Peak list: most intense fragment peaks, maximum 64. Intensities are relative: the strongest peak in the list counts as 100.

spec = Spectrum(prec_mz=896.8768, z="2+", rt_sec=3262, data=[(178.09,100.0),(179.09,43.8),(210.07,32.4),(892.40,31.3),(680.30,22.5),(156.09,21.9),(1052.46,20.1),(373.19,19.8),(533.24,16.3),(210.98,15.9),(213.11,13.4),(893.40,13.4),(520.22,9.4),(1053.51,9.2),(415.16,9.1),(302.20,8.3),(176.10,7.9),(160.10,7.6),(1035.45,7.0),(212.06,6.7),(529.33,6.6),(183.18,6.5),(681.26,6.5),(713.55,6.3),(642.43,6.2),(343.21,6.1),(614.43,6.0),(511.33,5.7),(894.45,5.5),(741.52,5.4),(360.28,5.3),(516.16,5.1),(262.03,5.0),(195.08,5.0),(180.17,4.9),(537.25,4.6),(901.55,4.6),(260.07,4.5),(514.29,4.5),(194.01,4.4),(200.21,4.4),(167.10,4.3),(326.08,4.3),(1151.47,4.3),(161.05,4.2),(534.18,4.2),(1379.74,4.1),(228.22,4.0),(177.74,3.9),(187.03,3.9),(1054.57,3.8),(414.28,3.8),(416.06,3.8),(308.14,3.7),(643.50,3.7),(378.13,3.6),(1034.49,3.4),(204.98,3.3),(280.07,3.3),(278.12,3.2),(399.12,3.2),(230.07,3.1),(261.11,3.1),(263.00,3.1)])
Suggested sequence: KVDADLVC[Carbamidomethyl]PDFC[Carbamidomethyl]C[Carbamidomethyl]GH
Confidence: very strong
Not ruled out: none
Elemental formula: C74H113N21O25S3
Precursor error: +0.7 ppm
Share of listed intensity explained: 42%
Cleavages seen: 12 of 14
Measured neutral mass: 1791.739 Da
Residues whose order the peaks leave open: K1-V2, P9-D10
Peak labels: 156.09 is y1 +H, 213.11 is y2 +G, 373.19 is y3 +C[Carbamidomethyl], 533.24 is y4 +C[Carbamidomethyl], 680.30 is y5 +F, 892.40 is y7 +PD, 1052.46 is y8 +C[Carbamidomethyl], 1151.47 is y9 +V, 228.22 is b2 +KV, 343.21 is b3 +D, 414.28 is b4 +A, 529.33 is b5 +D, 642.43 is b6 +L, 741.52 is b7 +V, 901.55 is b8 +C[Carbamidomethyl], 195.08 is y2-H2O, 516.16 is y4-NH3, 1034.49 is y8-H2O, 511.33 is b5-H2O, 200.21 is a2, 614.43 is a6, 713.55 is a7, 534.18 is y4 M+1, 681.26 is y5 M+1, 893.40 is y7 M+1, 1053.51 is y8 M+1

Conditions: Proteins were proteolysed with trypsin. The method of fragmentation was HCD. Fragments were measured at unit resolution, so match them within 0.5 m/z.